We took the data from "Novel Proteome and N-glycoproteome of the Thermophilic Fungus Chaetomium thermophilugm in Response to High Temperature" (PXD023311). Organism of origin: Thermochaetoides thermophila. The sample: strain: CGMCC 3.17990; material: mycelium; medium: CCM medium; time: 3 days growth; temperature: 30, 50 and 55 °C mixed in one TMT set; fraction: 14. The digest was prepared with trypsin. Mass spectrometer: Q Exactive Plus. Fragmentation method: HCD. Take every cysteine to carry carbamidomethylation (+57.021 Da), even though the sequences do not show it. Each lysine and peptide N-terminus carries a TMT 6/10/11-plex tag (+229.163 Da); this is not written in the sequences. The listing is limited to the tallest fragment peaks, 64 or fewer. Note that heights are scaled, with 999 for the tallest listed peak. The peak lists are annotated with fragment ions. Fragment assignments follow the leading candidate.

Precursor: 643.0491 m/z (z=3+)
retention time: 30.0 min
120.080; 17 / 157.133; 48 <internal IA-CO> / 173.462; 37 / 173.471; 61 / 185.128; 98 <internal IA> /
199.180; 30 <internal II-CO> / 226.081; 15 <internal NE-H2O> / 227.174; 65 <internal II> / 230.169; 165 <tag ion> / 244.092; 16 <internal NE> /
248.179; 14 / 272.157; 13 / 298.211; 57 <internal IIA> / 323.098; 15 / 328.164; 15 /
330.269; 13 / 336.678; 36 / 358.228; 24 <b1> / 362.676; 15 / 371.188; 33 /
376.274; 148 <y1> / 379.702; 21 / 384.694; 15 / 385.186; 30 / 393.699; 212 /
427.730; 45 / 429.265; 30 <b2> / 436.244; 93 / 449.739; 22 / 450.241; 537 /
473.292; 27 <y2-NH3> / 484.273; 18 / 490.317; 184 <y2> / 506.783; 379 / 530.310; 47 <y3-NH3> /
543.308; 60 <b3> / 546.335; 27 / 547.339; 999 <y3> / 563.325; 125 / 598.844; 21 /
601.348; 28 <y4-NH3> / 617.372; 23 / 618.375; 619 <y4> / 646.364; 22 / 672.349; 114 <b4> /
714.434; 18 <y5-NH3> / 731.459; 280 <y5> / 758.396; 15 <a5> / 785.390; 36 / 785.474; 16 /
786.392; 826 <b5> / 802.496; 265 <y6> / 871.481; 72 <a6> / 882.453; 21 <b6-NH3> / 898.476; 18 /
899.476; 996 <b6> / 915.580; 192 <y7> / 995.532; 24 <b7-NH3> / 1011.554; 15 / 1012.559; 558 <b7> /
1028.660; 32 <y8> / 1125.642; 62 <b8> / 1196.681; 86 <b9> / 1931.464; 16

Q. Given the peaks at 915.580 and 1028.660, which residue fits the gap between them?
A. The difference is 113.080, which corresponds to leucine or isoleucine (L/I), residue mass 113.084.

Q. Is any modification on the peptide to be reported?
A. No.

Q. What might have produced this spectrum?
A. QANENIIIALAGNK
Confidence in the match: 0.99

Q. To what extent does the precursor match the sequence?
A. theoretical_mz=643.0507; error=-2.6 ppm.

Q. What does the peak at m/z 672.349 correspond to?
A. The peak at m/z 672.349 comes from b4, that is, the first 4 residues (QANE), charge 1+.

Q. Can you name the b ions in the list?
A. b1, b2, b3, b4, b5, b6, b7, b8 and b9.

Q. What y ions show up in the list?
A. y1, y2, y3, y4, y5, y6, y7 and y8.